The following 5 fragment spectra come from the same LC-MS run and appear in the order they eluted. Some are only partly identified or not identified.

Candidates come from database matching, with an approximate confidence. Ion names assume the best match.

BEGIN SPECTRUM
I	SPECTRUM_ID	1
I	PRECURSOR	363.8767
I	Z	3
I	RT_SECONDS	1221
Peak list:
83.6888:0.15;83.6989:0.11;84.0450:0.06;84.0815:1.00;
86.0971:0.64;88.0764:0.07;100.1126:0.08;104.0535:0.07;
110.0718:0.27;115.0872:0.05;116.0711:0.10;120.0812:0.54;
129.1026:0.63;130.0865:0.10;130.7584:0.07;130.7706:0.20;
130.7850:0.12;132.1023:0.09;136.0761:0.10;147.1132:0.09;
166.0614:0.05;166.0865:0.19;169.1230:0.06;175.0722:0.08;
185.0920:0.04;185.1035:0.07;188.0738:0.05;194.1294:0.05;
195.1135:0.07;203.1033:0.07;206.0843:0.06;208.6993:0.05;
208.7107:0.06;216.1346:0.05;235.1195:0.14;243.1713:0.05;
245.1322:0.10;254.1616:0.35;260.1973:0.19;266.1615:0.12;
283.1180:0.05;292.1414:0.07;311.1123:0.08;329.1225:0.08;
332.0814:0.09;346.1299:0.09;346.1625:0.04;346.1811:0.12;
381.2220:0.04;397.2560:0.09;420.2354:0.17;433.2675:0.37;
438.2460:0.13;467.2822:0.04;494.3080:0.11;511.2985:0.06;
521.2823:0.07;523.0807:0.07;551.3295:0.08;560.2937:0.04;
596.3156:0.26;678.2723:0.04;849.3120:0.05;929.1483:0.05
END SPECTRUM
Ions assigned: y_1 (132.1023) | y_2 (260.1973) | y_3 (397.2560) | y_4 (494.3080) | y_5 (551.3295) | b_2 (254.1616) | b_4 (438.2460) | b_6 (596.3156) | y_2-NH3 (243.1713) | b_4-H2O (420.2354) | b_5-H2O (521.2823) | int GPH (292.1414) | K-NH3 immonium (84.0815) | L/I immonium (86.0971) | H immonium (110.0718)
Proposed peptide: PRPSTGPHKL - confident, 99%
Mass error: -0.7 ppm | Explained intensity: 41% | Bond coverage: 7 of 9

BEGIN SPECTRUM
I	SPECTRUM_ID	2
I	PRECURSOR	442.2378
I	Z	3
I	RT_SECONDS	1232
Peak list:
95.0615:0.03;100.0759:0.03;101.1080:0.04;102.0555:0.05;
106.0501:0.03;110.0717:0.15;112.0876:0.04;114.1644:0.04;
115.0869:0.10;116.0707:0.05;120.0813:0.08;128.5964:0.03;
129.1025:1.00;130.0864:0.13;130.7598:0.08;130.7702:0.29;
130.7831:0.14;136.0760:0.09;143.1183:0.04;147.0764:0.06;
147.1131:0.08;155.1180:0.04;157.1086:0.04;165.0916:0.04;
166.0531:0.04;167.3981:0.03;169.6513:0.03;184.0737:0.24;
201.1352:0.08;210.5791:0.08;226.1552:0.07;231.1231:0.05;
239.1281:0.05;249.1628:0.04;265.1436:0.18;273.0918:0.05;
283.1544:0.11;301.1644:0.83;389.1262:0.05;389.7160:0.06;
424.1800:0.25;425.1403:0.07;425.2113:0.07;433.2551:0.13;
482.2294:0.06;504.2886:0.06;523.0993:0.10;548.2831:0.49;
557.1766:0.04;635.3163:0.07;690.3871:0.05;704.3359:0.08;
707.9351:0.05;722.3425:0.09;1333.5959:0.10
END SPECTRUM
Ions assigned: y_1 (147.1131) | y_4 (504.2886) | y_6 (690.3871) | b_3 (433.2551) | b_4 (548.2831) | b_5 (635.3163) | b_6 (722.3425) | y_1-H2O (129.1025) | y_1-NH3 (130.0864) | b_6-H2O (704.3359) | K immonium (101.1080) | R-NH3 immonium (112.0876) | Y immonium (136.0760)
Proposed peptide: RYLDSSVRNSK - confident, 98%
Mass error: +1.6 ppm | Explained intensity: 37% | Bond coverage: 6 of 10

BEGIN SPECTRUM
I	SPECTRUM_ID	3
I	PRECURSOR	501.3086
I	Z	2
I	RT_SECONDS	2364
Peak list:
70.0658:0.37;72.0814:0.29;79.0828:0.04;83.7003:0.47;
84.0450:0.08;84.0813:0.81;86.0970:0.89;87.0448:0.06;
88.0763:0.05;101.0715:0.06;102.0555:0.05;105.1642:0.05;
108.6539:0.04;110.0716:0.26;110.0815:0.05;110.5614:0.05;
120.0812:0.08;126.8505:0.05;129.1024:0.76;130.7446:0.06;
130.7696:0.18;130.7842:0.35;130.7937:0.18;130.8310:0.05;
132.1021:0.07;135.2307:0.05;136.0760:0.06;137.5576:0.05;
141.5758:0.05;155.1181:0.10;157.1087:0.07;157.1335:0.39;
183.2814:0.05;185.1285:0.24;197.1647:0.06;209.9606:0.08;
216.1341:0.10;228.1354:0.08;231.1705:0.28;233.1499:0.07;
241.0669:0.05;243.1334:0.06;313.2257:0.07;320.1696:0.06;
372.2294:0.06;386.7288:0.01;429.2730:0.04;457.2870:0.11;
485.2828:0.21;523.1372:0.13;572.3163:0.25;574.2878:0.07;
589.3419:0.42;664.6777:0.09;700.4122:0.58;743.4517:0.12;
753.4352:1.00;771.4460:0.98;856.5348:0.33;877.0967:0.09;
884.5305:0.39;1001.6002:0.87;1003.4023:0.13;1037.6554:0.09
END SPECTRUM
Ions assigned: y_2 (231.1705) | b_4 (485.2828) | b_5 (572.3163) | b_6 (700.4122) | b_7 (771.4460) | b_8 (884.5305) | b_7-H2O (753.4352) | a_4 (457.2870) | a_7 (743.4517) | a_8 (856.5348) | int KAL (313.2257) | V immonium (72.0814) | Q-NH3 immonium (84.0450) | K-NH3 immonium (84.0813) | L/I immonium (86.0970) | Q immonium (101.0715)
Proposed peptide: RQSISKALV - fairly confident, 90%
Mass error: -0.3 ppm | Explained intensity: 49% | Bond coverage: 5 of 8

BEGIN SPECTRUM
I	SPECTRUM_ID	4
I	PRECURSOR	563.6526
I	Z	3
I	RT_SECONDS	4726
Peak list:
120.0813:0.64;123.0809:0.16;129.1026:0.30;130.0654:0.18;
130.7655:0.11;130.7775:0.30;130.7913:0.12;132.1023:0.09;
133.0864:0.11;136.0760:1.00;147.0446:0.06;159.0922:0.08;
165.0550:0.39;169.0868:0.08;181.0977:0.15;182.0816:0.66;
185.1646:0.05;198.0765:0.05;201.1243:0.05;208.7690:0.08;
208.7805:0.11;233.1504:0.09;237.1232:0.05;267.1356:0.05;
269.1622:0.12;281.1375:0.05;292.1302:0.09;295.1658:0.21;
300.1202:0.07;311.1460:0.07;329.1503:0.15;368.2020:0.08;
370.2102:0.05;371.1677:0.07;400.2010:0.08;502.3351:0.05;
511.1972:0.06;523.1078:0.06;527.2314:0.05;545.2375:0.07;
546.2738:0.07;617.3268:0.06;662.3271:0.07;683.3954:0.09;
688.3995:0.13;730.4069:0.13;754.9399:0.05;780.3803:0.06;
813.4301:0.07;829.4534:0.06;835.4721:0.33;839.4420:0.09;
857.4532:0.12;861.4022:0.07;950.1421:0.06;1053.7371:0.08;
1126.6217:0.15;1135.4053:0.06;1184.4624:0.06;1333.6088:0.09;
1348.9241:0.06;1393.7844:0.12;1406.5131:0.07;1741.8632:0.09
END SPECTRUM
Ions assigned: none made
Proposed peptide: unknown

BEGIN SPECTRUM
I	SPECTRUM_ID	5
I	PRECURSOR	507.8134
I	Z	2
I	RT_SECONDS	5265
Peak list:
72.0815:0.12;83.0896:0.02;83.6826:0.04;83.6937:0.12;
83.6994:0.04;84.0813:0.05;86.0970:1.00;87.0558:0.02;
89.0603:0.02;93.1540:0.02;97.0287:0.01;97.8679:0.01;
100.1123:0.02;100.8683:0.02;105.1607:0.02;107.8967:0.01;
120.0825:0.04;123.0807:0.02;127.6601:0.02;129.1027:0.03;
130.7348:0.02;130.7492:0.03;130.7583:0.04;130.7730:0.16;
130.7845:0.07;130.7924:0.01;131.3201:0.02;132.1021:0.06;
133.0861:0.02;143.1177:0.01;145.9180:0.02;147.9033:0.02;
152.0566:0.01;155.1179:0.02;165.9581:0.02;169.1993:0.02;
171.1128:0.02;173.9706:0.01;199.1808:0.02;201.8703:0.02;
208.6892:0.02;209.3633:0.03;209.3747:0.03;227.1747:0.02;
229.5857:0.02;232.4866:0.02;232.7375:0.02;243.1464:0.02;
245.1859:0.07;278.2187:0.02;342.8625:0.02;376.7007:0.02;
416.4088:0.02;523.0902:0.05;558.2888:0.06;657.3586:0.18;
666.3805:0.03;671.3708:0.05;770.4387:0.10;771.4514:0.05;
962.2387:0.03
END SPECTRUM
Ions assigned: none made
Proposed peptide: no peptide assigned

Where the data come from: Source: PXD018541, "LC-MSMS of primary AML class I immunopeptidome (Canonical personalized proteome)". The sample material stems from Homo sapiens. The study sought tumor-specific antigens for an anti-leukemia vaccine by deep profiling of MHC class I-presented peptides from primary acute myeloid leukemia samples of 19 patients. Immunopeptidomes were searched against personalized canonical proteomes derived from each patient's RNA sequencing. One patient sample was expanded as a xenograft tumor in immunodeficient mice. The peptides were not produced by a protease digestion step. For these measurements the instrument was Q Exactive HF.